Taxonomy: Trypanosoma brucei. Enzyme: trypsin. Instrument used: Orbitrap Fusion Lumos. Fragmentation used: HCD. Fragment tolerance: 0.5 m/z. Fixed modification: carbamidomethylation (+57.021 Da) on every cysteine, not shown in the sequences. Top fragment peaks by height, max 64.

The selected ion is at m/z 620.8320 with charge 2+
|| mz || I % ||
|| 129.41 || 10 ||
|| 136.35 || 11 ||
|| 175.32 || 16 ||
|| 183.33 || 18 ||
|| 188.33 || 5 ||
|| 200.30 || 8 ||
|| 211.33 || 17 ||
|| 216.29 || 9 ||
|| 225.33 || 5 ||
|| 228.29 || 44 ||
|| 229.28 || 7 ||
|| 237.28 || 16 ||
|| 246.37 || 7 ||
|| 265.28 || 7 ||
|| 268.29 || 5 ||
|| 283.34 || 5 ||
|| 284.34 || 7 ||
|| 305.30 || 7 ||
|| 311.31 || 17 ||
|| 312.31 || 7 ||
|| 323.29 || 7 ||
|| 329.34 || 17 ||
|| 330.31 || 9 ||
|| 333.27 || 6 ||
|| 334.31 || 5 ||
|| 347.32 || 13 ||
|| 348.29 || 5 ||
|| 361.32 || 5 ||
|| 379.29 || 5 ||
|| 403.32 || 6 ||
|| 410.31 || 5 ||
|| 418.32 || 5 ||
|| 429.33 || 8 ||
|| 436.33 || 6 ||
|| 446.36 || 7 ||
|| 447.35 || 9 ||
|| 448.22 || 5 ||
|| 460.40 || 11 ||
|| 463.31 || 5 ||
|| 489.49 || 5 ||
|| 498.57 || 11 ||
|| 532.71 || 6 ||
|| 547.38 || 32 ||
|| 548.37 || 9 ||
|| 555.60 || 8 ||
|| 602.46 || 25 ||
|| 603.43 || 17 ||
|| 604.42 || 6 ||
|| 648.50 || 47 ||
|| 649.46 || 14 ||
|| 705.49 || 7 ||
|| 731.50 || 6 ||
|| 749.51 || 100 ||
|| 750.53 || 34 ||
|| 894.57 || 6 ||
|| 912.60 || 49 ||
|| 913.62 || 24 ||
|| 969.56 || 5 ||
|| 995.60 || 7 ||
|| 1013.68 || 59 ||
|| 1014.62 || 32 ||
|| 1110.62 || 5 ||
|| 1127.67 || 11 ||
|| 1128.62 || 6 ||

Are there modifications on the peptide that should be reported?
The answer is no.

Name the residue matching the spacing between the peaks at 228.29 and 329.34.
Observed 101.05, residue mass 101.05, matched to threonine (T).

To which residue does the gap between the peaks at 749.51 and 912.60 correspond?
That is a gap of 163.09, so it matches tyrosine (Y) (residue mass 163.06).

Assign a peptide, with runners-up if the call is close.
LNTYTTSITAR
Probability correct: 99%

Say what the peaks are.
749.51 y7
1013.68 y9
912.60 y8
648.50 y6
228.29 b2
750.53 y7 M+1
547.38 y5
1014.62 y9 M+1
913.62 y8 M+1
329.34 b3
311.31 b3-H2O
211.33 b2-NH3
175.32 y1
649.46 y6 M+1
347.32 y3
1127.67 y10
136.35 Y immonium
460.40 y4
498.57 y9-H2O 2+
548.37 y5 M+1
200.30 a2
246.37 y2
1128.62 y10 M+1
731.50 y7-H2O
1110.62 y10-NH3

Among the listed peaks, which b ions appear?
b2 and b3.

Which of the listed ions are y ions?
y1, y2, y3, y4, y5, y6, y7, y8, y9 and y10.